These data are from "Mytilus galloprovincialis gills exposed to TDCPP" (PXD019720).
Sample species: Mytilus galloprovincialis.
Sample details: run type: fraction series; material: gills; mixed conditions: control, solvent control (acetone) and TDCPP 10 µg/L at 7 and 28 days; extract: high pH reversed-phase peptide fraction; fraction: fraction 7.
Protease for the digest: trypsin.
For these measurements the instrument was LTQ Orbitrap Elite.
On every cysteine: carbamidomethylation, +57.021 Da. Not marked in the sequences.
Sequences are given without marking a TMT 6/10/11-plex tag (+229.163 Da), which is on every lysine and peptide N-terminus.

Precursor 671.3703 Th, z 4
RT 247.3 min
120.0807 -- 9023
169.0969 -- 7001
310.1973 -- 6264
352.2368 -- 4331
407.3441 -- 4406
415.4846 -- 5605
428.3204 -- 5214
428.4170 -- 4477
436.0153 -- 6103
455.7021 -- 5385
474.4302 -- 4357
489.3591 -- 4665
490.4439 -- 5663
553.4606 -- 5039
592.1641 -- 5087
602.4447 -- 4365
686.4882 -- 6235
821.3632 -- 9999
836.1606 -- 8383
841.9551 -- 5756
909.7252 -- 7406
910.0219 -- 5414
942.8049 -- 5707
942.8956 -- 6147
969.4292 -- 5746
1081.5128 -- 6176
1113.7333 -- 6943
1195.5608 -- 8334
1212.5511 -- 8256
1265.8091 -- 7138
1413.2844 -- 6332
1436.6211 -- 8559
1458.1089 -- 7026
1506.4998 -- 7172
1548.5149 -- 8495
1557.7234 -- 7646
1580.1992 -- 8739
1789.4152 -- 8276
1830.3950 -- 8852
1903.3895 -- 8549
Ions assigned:
imm. F 120.0807
y2 489.3591
y3 602.4447
b5 821.3632
b7 1081.5128
b8 1195.5608
b11 1557.7234
Best match: DQCTSFINQYAPAILELLK
Reliability: 90%
Elemental formula: C116[13C]8H198N26[15N]2O35S | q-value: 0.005 | Protein: Saposin (MGAL_10B011361, A0A8B6D0W8)